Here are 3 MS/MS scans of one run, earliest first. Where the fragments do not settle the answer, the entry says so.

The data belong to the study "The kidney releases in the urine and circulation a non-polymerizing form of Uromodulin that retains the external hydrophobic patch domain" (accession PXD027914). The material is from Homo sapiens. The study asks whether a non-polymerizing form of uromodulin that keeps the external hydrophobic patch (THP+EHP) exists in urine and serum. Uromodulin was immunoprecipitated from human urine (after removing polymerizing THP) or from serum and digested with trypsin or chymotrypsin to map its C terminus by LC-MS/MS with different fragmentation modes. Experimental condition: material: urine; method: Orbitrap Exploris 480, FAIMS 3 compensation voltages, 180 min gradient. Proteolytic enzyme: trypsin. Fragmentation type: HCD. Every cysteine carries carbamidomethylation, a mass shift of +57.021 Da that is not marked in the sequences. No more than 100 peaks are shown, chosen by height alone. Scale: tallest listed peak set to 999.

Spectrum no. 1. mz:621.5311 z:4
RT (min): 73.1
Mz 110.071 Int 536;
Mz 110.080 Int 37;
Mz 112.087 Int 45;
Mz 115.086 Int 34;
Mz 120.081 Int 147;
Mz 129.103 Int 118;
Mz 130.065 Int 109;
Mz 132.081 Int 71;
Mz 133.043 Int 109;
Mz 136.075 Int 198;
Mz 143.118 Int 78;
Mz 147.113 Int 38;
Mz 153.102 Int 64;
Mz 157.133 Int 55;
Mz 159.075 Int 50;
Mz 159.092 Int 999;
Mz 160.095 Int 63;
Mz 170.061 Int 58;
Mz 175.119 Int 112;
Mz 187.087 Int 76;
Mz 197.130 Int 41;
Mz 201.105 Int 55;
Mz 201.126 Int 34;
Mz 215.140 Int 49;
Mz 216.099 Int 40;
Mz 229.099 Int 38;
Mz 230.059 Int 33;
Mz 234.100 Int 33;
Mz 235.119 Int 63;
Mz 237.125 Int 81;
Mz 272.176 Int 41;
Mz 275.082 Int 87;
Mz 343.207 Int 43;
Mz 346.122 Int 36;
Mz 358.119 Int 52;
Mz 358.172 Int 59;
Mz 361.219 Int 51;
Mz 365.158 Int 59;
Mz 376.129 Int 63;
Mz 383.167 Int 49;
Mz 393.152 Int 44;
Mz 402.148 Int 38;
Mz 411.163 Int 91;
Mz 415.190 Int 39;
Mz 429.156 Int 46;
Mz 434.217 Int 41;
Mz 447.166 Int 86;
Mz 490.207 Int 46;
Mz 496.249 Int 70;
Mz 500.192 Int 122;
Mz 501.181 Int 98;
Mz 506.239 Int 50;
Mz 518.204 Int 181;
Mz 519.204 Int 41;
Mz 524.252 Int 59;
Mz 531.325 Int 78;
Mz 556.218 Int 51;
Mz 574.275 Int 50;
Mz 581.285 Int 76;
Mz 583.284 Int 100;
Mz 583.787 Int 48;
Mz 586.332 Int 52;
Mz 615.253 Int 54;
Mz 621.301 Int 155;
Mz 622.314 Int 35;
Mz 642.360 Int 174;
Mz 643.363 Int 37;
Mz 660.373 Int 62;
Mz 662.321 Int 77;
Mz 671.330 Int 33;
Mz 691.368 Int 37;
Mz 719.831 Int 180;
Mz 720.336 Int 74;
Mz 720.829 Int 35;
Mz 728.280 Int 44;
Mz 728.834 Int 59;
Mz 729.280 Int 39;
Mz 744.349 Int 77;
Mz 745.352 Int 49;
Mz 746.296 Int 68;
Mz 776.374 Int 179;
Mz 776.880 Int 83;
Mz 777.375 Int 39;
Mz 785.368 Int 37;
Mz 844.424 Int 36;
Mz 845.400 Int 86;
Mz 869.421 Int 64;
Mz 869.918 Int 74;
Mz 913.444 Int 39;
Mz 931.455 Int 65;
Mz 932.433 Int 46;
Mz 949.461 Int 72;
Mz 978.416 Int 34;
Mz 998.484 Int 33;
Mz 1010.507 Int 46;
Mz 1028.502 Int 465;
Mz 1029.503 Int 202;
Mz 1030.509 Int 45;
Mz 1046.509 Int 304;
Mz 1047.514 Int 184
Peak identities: imm(H) 110.07; imm(R-NH3) 112.09; a1 133.04; internal GT 159.08; imm(W) 159.09; imm(W) M+1 160.10; y1 175.12; internal PM-CO 201.11; internal NT 216.10; internal PM 229.10; internal HP 235.12; b2 275.08; y3-H2O 343.21; b3-H2O 358.12; internal NTAA 358.17; y3 361.22; b3 376.13; internal N[Ammonia-loss]GTH 393.15; b4-H2O 429.16; b4 447.17; a5 490.21; b5-H2O 500.19; b5-NH3 501.18; b5 518.20; b5 M+1 519.20; y5 531.33; y11-H2O(2+) 583.28; y11-H2O(2+) M+1 583.79; b6 615.25; y6-H2O 642.36; y6-H2O M+1 643.36; y6 660.37; y13-H2O(2+) 662.32; y13(2+) 671.33; y14(2+) 719.83; y14(2+) M+1 720.34; b7-H2O 728.28; b7-H2O M+1 729.28; b7 746.30; y15(2+) 776.37; y15(2+) M+1 776.88; y15(2+) M+2 777.38; y8-H2O 844.42; y8-NH3 845.40; y16(2+) 869.42; y16(2+) M+1 869.92; y9-H2O 931.46; y9-NH3 932.43; y9 949.46; y10-H2O 1028.50; y10-H2O M+1 1029.50; y10-H2O M+2 1030.51; y10 1046.51; y10 M+1 1047.51
Proposed peptide: CNTAAPMWLN[Ammonia-loss]GTHPSSDEGIVSR, 75%

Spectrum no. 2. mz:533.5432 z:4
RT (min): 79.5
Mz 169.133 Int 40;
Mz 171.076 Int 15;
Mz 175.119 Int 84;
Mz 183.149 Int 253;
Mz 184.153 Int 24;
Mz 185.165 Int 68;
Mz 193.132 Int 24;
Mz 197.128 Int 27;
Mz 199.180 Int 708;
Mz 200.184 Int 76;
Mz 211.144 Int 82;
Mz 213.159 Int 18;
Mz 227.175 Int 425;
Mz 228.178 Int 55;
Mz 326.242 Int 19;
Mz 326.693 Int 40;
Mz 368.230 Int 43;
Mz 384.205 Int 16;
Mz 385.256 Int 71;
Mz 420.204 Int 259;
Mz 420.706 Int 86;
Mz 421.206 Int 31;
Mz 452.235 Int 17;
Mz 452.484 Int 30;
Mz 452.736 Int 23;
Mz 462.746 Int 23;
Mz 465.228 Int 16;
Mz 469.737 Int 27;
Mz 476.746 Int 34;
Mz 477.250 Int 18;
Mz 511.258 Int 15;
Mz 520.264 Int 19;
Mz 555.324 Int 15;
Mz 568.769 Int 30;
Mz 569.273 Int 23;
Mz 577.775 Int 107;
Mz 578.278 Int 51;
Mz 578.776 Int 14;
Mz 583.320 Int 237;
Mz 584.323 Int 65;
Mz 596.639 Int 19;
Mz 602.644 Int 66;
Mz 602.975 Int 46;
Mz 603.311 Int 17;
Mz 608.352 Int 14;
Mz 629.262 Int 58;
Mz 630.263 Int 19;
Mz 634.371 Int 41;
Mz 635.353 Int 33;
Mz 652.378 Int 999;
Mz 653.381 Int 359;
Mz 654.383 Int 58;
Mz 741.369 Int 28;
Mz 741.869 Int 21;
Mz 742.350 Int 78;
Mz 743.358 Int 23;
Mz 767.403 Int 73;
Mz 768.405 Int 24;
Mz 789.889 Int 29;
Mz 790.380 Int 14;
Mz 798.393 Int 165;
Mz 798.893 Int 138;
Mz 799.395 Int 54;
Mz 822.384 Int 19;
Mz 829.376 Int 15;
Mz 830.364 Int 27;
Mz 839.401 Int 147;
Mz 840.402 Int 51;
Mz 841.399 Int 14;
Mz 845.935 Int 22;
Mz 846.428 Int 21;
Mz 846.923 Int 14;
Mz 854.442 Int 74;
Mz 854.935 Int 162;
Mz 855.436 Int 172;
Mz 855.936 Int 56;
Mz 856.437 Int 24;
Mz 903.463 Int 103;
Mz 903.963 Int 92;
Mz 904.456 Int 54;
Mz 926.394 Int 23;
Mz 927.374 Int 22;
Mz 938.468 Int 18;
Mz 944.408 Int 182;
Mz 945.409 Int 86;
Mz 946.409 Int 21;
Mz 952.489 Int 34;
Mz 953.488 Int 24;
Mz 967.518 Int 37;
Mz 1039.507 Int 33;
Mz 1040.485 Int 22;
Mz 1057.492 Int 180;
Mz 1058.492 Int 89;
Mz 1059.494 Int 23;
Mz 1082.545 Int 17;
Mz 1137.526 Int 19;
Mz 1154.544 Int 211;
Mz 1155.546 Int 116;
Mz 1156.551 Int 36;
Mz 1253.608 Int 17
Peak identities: internal VP-CO 169.13; y1 175.12; internal PL-CO 183.15; internal PL-CO M+1 184.15; internal IV-CO 185.17; y3(2+) 193.13; internal VP 197.13; a2 199.18; a2 M+1 200.18; internal PL 211.14; internal IV 213.16; b2 227.18; b2 M+1 228.18; b3 326.24; y6-H2O(2+) 326.69; y3-NH3 368.23; y7-H2O(2+) 384.21; y3 385.26; y16(4+) 452.24; y16(4+) M+1 452.48; y16(4+) M+2 452.74; y5-H2O 555.32; y16(3+) 602.64; y16(3+) M+1 602.98; y16(3+) M+2 603.31; y6-H2O 652.38; y6-H2O M+1 653.38; y6-H2O M+2 654.38; y13(2+) 741.37; y13(2+) M+1 741.87; y7-H2O 767.40; y7-H2O M+1 768.41; y14(2+) 798.39; y14(2+) M+1 798.89; y14(2+) M+2 799.40; y15-H2O(2+) 845.94; y8-H2O 854.44; y15(2+) 854.94; y15(2+) M+1 855.44; y15(2+) M+2 855.94; y15(2+) M+3 856.44; y16(2+) 903.46; y16(2+) M+1 903.96; y9-H2O 967.52; y10 1082.55
Proposed peptide: IIVPLNNREN[Ammonia-loss]ISDPTSPLR, 40%; else IIVPLNN[Ammonia-loss]RENISDPTSPLR, 25%

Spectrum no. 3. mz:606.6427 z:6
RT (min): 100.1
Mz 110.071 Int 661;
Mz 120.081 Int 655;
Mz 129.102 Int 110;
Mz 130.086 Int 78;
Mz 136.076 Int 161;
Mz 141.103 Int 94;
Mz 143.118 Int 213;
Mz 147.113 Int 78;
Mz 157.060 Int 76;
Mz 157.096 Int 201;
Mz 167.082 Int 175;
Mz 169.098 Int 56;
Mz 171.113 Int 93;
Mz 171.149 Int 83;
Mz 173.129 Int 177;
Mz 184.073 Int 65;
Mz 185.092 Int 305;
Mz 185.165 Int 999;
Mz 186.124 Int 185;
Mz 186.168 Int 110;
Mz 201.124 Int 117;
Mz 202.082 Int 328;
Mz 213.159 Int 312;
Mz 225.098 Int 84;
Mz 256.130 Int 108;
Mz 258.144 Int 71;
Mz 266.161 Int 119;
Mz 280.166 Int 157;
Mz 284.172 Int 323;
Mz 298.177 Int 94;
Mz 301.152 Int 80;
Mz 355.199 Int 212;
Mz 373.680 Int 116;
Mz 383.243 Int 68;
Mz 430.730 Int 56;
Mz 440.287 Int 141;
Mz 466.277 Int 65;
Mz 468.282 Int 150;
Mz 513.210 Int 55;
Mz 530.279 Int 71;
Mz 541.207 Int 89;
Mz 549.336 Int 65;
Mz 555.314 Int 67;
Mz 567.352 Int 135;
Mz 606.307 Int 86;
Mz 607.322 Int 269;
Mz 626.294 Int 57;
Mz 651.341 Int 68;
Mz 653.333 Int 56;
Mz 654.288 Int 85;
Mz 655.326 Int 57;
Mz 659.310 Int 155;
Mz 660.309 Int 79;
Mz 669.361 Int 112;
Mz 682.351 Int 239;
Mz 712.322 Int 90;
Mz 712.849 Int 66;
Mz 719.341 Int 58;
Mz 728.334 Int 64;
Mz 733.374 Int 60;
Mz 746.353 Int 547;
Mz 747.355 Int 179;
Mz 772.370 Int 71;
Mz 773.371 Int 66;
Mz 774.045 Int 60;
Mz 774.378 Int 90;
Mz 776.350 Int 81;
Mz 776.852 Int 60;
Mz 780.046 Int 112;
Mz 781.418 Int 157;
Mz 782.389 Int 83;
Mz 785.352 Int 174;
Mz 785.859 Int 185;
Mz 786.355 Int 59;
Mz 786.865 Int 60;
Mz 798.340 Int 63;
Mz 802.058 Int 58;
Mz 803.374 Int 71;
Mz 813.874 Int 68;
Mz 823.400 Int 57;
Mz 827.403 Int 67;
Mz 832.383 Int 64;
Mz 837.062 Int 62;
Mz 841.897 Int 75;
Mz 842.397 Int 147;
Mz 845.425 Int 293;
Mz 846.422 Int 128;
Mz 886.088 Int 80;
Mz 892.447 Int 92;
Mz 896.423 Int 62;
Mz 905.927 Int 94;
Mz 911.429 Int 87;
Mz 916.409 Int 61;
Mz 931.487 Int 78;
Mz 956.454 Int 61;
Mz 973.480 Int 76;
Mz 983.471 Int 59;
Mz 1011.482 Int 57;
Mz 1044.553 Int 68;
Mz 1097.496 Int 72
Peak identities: imm(H) 110.07; imm(F) 120.08; y1-H2O 129.10; y1-NH3 130.09; y1 147.11; a2 185.17; a2 M+1 186.17; b2 213.16; internal SLG 258.14; y2-H2O 266.16; internal LPS-H2O 280.17; y2 284.17; internal LPS 298.18; internal SNV 301.15; internal PSLG 355.20; y6(2+) 373.68; y3 383.24; y4-CH4SO 466.28; internal PSLGI 468.28; internal EM[Oxidation]VH 513.21; y4 530.28; b6-H2O 549.34; internal PSLGIS 555.31; b6 567.35; y5 659.31; y5 M+1 660.31; y6-CH4SO 682.35; y12(2+) 712.85; y6-H2O 728.33; y6 746.35; y6 M+1 747.36; y21(3+) 774.05; y21(3+) M+1 774.38; y7-CH4SO 781.42; y14(2+) 813.87; y7-H2O 827.40; y7 845.43; y7 M+1 846.42; y8-NH3 956.45; y8 973.48
Proposed peptide: VLPSLGISNVFTSHADLSGISN[Deamidated]HSNIQVSEM[Oxidation]VHK, 55%; else VLPSLGISN[Deamidated]VFTSHADLSGISNHSNIQVSEM[Oxidation]VHK, 20%; else VLPSLGISNVFTSHADLSGISNHSN[Deamidated]IQVSEM[Oxidation]VHK, 10%